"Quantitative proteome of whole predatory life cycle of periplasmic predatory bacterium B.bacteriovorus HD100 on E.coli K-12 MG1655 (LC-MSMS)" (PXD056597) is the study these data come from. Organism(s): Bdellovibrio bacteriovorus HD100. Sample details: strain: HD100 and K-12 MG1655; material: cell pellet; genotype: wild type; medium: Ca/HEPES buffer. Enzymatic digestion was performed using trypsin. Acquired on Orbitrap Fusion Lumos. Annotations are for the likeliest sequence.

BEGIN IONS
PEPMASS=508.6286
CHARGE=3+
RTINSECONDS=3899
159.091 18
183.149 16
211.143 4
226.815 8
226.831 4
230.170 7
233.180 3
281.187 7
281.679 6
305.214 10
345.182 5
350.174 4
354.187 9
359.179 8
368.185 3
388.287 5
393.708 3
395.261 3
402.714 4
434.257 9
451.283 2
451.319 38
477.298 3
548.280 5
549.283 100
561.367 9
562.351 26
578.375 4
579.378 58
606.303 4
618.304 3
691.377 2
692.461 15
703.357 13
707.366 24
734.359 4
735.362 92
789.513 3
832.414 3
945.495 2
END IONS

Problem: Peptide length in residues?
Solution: It has 7 residues.

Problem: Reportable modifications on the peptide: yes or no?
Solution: Affirmative: a TMTpro tag on the N-terminus and a TMTpro tag on K7.

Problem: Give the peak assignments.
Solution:
* 451.319 = y1
* 579.378 = y2
* 692.461 = y3
* 789.513 = y4
* 395.261 = y4++
* 434.257 = b1
* 549.283 = b2
* 735.362 = b3
* 832.414 = b4
* 945.495 = b5
* 561.367 = y2-H2O
* 562.351 = y2-NH3
* 281.679 = y2-NH3++
* 707.366 = a3
* 183.149 = int PI-CO
* 211.143 = int PI
* 159.091 = W immonium
* 305.214 = cleaved tag

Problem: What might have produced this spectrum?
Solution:
  [TMTpro]-EDWPIQK[TMTpro], 99%

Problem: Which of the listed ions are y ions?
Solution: y1, y2, y3 and y4.

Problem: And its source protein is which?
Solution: Threonine--tRNA ligase (thrS, Q6MML0), residues 143 to 149.